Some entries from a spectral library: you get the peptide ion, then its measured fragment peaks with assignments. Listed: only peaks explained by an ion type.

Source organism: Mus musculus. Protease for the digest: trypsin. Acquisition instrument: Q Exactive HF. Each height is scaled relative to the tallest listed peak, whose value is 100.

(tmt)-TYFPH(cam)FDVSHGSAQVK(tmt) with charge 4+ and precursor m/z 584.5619
120.081	30	immonium F
136.076	10	immonium Y
167.093	53	internal HG-CO
195.088	10	internal HG
225.098	7	internal SH
230.170	64	intact tag
264.146	7	internal PH(cam)-CO
292.140	16	internal PH(cam)
331.218	19	b1
376.276	86	y1
466.286	9	a2
466.745	52	b5 2+
475.344	52	y2
494.281	52	b2
540.279	9	b6 2+
554.236	10	internal PH(cam)FD
586.376	22	y3-NH3
597.793	100	b7 2+
603.403	16	y3
613.355	18	a3
641.350	87	b3
647.327	19	b8 2+
674.440	11	y4
681.838	34	b9-H2O 2+
690.843	30	b9 2+
738.403	9	b4
761.473	6	y5
818.494	10	y6
Chance of being right: 0.90

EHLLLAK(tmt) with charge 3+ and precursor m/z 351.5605
223.156	4	internal HL-CO
230.171	37	intact tag
239.114	3	a2
249.099	64	b2-H2O
251.151	8	internal HL
267.109	86	b2
362.183	29	b3-H2O
376.276	98	y1
380.193	100	b3
447.313	67	y2
465.283	2	a4
475.266	2	b4-H2O
493.278	9	b4
560.397	3	y3
Chance of being right: 0.98